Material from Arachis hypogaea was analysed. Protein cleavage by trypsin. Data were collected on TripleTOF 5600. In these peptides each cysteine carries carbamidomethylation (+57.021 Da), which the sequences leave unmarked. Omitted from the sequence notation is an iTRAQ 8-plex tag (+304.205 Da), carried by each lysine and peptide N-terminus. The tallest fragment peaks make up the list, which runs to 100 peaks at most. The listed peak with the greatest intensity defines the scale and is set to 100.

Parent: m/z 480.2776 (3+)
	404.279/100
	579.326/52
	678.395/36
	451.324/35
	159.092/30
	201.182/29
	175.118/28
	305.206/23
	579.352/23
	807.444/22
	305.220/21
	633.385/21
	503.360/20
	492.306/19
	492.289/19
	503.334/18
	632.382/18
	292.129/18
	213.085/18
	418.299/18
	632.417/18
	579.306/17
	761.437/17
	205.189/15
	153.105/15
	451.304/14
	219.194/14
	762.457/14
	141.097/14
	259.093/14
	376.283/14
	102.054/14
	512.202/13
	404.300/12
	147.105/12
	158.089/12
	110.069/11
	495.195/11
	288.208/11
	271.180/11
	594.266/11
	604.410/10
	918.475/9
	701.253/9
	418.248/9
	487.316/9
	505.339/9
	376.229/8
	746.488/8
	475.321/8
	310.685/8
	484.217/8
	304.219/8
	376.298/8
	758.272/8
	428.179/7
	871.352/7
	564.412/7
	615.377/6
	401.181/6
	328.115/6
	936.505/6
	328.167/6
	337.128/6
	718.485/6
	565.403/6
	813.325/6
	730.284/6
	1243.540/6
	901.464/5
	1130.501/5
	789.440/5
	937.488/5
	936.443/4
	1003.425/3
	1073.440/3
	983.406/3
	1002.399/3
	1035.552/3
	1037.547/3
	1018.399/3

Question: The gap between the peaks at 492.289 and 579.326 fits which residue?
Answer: Observed 87.037, residue mass 87.032, matched to serine (S).

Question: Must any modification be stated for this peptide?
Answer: Nope.

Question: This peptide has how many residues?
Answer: Residue count: 10.

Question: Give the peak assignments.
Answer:
y1	175.118
y2	288.208
y4	492.289
y5	579.326
y6	678.395
y7	807.444
y9	1035.552
b1	404.279
b3	632.382
b4	761.437
y2-NH3	271.180
y3-NH3	418.248
y7-H2O	789.440
y8-H2O	918.475
a1	376.283
internal SGF	292.129

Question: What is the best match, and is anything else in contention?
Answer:
- VVEEVSGFLR - 99%

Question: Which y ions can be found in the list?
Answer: y1, y2, y4, y5, y6, y7 and y9.

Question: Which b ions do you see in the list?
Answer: b1, b3 and b4.